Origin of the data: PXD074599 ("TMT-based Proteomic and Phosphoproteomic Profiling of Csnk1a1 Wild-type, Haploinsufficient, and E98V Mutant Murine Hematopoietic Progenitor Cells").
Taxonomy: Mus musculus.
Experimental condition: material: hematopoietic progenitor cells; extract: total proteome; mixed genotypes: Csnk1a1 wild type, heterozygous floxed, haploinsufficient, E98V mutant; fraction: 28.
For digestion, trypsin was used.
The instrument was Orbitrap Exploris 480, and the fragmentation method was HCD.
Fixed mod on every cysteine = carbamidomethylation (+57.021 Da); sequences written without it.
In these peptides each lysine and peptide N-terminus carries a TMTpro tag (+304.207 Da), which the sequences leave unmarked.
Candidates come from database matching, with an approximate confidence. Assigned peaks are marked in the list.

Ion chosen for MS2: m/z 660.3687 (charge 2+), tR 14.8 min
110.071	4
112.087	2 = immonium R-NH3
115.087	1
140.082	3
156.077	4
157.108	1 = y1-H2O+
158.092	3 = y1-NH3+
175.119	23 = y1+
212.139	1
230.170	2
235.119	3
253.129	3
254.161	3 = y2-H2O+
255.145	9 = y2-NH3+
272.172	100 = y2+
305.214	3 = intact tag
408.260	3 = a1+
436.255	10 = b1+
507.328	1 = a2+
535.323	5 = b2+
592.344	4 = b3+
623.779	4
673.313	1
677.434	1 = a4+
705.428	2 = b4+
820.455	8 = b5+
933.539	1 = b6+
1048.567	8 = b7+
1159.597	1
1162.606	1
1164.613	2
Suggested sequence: MVGLDIDPR (high)
PTMs: only the fixed ones
Calculated monoisotopic mass: 1318.7240 Da
Precursor mass error: -0.8 ppm
Explained intensity: 86%
Cleavages seen: 8 of 8
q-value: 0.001
Protein match: 7SK snRNA methylphosphate capping enzyme (Mepce, Q8K3A9)
Protein's organism: Mus musculus